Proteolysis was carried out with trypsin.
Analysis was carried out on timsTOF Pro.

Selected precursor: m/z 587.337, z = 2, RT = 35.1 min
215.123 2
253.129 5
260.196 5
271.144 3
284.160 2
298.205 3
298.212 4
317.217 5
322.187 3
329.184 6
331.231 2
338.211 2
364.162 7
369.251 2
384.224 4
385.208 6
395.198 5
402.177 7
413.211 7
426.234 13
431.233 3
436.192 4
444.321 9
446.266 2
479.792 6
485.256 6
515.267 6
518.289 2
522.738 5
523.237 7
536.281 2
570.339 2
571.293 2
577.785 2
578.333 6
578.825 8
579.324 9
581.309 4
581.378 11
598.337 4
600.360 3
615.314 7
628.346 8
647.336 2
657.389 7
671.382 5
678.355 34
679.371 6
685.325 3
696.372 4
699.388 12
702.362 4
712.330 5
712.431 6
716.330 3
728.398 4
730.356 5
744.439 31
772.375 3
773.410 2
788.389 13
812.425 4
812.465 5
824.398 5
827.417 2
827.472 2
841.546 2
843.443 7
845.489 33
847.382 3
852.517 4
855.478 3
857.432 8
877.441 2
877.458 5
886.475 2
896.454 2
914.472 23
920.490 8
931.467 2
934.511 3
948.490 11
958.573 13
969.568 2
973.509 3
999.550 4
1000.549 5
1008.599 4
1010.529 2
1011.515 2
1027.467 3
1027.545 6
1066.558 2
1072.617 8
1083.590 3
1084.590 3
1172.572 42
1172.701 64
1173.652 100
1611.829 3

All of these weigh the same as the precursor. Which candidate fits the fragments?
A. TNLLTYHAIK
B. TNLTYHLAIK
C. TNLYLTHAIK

Choice B (TNLTYHLAIK).

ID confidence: 99%
Interpreted peaks:
  260.196 y2
  331.231 y3
  444.321 y4
  581.378 y5
  744.439 y6
  845.489 y7
  958.573 y8
  479.792 y8(2+)
  1072.617 y9
  329.184 b3
  730.356 b6
  843.443 b7
  914.472 b8
  1027.545 b9
  827.472 y7-18
  413.211 b4-17
  712.330 b6-18
  896.454 b8-18
  1010.529 b9-17
  702.362 a6
  886.475 a8
  578.333 p-18(2+)
  578.825 p-17(2+)
  298.212 LAI internal
  322.187 HLA internal
  402.177 TYH internal
  579.324 p-17(2+) M+1